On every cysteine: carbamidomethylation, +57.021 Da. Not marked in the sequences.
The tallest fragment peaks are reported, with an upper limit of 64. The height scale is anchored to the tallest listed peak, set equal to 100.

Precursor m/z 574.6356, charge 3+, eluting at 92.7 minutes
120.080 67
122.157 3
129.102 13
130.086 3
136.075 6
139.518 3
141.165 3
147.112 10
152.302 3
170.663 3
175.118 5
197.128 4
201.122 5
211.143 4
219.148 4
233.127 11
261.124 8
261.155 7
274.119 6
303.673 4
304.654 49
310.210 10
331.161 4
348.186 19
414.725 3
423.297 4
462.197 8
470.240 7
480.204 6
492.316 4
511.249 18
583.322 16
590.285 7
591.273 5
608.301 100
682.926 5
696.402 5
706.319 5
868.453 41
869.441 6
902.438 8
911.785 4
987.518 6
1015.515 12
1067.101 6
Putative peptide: LPVLCIGDFVPYSNK - high, 99%
Elemental formula: C80H124N18O22S | Matched intensity: 84% | Bonds covered: 12 of 14 | Precursor neutral mass: 1720.885 Da
Annotated peaks:
y5 608.301
F immonium 120.080
y5++ 304.654
b8 868.453
y3 348.186
y4 511.249
b5 583.322
y1-H2O 129.102
b9 1015.515
internal PY-CO 233.127
y1 147.112
b3 310.210
internal PY 261.124
internal PYSN 462.197
y5-H2O 590.285
internal PVLC 470.240
y2 261.155
Y immonium 136.075
internal LC 274.119
b6 696.402
y5-NH3 591.273
internal PV 197.128
y3-NH3 331.161
b4 423.297
b2 211.143
y1-NH3 130.086

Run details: This sample is of Marchantia polymorpha origin. Peptides were generated by digestion with trypsin. The instrument was Q Exactive Plus, and the fragmentation method was HCD.